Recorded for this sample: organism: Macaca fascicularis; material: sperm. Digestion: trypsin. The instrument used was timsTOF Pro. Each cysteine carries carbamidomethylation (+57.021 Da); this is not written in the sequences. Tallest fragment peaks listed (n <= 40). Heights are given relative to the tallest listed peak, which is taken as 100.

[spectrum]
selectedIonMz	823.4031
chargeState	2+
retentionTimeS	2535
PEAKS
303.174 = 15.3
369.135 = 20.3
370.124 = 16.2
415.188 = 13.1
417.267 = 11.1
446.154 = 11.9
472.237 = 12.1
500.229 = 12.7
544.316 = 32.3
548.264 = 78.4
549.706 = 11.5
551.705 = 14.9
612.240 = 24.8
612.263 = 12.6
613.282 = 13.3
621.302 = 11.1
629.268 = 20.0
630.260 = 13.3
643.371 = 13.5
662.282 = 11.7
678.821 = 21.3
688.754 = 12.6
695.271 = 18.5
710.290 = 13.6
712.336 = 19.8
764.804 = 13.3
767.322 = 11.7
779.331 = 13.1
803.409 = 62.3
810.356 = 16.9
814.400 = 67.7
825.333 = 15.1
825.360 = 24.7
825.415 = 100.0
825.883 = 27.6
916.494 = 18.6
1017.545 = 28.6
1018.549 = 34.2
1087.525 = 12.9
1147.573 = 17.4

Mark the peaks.
303.174 (y2 +QR), 544.316 (y4 +QL), 803.409 (y6 +CV), 916.494 (y7 +L), 1017.545 (y8 +T), 500.229 (b4), 629.268 (b5 +E), 369.135 (b3-H2O), 370.124 (b3-NH3), 612.240 (b5-NH3), 472.237 (a4), 814.400 (p-H2O++), 1018.549 (y8 isotope)

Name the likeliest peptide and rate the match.
QEELETLCVQLQR - almost certain

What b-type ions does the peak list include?
b4 and b5.